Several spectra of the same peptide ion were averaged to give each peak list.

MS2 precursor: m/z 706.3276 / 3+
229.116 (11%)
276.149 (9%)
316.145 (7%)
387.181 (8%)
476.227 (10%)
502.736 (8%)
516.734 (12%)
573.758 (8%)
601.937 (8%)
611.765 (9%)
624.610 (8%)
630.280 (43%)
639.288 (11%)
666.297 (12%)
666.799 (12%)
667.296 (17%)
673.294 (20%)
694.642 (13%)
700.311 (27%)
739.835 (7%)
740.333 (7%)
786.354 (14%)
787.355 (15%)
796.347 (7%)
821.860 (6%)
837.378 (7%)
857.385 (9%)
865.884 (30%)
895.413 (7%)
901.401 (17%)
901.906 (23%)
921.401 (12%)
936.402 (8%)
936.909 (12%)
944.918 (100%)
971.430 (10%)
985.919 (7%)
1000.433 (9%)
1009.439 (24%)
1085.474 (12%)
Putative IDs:
* VESAGTHNVHNNAFYAEEK | confident
Mods: none
Marked peaks: 944.918 is y17^2 | 630.280 is y17^3 | 865.884 is y15^2 | 700.311 is parent-18^3 | 1009.439 is y18^2 | 901.906 is y16^2+i | 673.294 is y18^3 | 901.401 is y16^2 | 667.296 is b13^2+2i | 786.354 is y6 | 921.401 is b17^2 | 516.734 is b10^2 | 1085.474 is y9 | 666.799 is b13^2+i | 666.297 is b13^2 | 936.909 is y17-17^2+i | 229.116 is b2 | 639.288 is y5 | 971.430 is y8 | 476.227 is y4 | 611.765 is y10^2 | 276.149 is y2 | 1000.433 is y18-18^2 | 857.385 is y7 | 387.181 is b4 | 936.402 is y17-17^2 | 573.758 is b11^2 | 740.333 is b14^2+i | 837.378 is y14^2 | 739.835 is b14^2 | 796.347 is b8 | 316.145 is b3 | 895.413 is b9 | 985.919 is b18^2

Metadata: Species sampled: Zea mays. For these spectra the fragmentation method was CID.